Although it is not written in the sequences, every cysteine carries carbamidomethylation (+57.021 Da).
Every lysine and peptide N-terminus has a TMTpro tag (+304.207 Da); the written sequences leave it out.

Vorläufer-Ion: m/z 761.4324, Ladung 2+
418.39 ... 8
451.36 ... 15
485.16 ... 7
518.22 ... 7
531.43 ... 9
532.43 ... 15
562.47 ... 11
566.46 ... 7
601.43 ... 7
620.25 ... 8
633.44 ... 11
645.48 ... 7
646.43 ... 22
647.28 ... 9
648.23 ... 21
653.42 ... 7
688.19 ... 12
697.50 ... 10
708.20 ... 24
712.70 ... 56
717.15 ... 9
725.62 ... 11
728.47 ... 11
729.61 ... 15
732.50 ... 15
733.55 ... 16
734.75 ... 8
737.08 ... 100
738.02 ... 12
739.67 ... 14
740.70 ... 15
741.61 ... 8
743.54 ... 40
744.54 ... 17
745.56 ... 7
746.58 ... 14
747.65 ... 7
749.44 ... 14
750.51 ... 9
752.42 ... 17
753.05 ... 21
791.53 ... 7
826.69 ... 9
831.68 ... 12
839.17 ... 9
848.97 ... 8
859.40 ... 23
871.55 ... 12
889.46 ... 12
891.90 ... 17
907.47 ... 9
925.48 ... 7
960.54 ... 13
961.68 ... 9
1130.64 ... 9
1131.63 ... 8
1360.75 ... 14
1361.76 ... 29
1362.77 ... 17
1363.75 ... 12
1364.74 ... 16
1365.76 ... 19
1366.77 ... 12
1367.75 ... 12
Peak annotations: 562.47 [b3] | 601.43 [y5-NH3] | 633.44 [b4] | 752.42 [precursor-H2O++] | 791.53 [b6] | 871.55 [y8-H2O] | 889.46 [y8] | 960.54 [y9] | 961.68 [y9 isotope] | 1130.64 [y11]
ID: SGLAGTINLSER, probability 90%
Modified residues: only the fixed ones; Chemical formula: C58[13C]7H113N17[15N]2O22; Mass error: +1.3 ppm; Matched intensity: 11%; Cleavages seen: 4 of 11; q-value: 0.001; Measured neutral mass: 1520.850 Da; Stretches of unproven order: G2-L3, G5-T6, I7-R12

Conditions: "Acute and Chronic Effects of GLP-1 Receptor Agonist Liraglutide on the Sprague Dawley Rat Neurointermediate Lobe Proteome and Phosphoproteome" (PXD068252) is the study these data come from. The sample analysed here came from Rattus norvegicus. Study of how the GLP-1 receptor agonist liraglutide changes the proteome and phosphoproteome of the rat neurointermediate lobe of the pituitary. Male and female rats received liraglutide or saline vehicle, either once (4 h) or daily for 14 days. Samples were TMT-labelled, pooled and fractionated. Proteins were subjected to digestion with trypsin. The measurements used Orbitrap Fusion Lumos as the mass spectrometer and CID for fragmentation. Fragment tolerance: 0.5 m/z.